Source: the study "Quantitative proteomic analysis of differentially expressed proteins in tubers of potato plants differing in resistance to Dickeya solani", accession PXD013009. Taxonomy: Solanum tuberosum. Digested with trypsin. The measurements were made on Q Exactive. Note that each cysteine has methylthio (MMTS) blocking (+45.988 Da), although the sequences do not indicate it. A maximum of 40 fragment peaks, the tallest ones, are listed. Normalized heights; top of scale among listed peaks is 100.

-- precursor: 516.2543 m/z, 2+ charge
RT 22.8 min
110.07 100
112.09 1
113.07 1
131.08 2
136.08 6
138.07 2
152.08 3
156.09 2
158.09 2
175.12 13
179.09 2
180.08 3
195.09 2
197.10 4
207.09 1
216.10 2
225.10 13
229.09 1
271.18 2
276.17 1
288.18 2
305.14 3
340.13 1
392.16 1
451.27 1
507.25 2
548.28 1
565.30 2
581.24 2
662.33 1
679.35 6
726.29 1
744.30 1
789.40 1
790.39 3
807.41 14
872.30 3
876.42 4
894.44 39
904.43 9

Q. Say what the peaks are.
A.
175.12 → y1
451.27 → y3
565.30 → y4
679.35 → y5
807.41 → y6
894.44 → y7
225.10 → b2
581.24 → b5
744.30 → b6
158.09 → y1-NH3
271.18 → y2-NH3
548.28 → y4-NH3
662.33 → y5-NH3
790.39 → y6-NH3
876.42 → y7-H2O
207.09 → b2-H2O
726.29 → b6-H2O
197.10 → a2
507.25 → p-H2O²⁺
216.10 → internal-SQ
229.09 → internal-NN
392.16 → internal-NNY
110.07 → imm. H
136.08 → imm. Y

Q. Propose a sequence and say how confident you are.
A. HSQNNYLR
Estimated confidence: 99%
Other contenders: none found

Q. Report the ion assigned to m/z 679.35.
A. The ion observed at m/z 679.35 is y5. It represents the last 5 residues (NNYLR), charge 1+.

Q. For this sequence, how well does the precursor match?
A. A theoretical m/z of 516.2545 puts the error at -0.4 ppm.

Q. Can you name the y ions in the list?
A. y1, y3, y4, y5, y6 and y7.

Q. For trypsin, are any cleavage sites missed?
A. Missed sites: 0.